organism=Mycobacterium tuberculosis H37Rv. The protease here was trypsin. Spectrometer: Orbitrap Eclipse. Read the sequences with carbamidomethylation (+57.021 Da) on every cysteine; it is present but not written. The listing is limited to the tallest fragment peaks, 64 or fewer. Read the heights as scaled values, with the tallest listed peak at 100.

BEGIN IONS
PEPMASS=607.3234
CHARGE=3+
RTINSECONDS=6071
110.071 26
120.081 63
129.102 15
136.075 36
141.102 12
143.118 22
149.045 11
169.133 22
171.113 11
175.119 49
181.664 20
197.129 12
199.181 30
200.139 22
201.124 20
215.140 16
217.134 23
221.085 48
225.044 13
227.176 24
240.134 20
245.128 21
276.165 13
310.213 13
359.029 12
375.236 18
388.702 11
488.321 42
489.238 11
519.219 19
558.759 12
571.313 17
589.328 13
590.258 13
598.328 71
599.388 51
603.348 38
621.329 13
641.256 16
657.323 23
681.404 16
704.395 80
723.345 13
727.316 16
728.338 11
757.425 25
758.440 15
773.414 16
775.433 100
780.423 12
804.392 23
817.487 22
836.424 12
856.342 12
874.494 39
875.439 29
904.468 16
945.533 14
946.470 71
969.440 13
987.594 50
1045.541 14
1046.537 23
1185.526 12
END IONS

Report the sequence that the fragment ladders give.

The 3+ precursor at m/z 607.3234 corresponds to a neutral mass of 1818.948 Da.

y ladder (C-terminus first), start = water + proton (19.018):
y1 175.119: +156.101 = R
y2 276.165: +101.046 = T
y3 375.236: +99.071 = V
y4 488.321: +113.085 = L/I
y5 603.348: +115.027 = D
y6 704.395: +101.047 = T
y7 775.433: +71.038 = A
y8 874.494: +99.061 = V
y9 945.533: +71.039 = A
Interval from the last y ion to the full peptide (MH+): 874.42 = a gap, not read here

b series (read from the N-terminus; start 1.007, a proton):
b? 657.323: +656.316 = a gap, not read here
b? 804.392: +147.069 = F
b? 875.439: +71.047 = A
b? 946.470: +71.031 = A
b? 1045.541: +99.071 = V

That gives (656.316 Da)FAAVATDLVTR; these steps do not settle the rest. Any L could be I.

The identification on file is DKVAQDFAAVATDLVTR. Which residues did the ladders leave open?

DKVAQD weighs 656.313, for the gap of 656.316.
Total: 1818.948 Da calculated, 1818.948 Da from the precursor.

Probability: 99%
Peak annotations: 175.119 is y1; 276.165 is y2; 375.236 is y3; 488.321 is y4; 603.348 is y5; 704.395 is y6; 775.433 is y7; 874.494 is y8; 945.533 is y9; 657.323 is b6; 804.392 is b7; 875.439 is b8; 946.470 is b9; 1045.541 is b10; 757.425 is y7-18; 143.118 is int(VA-28); 171.113 is int(VA); 201.124 is int(VT); 120.081 is F immonium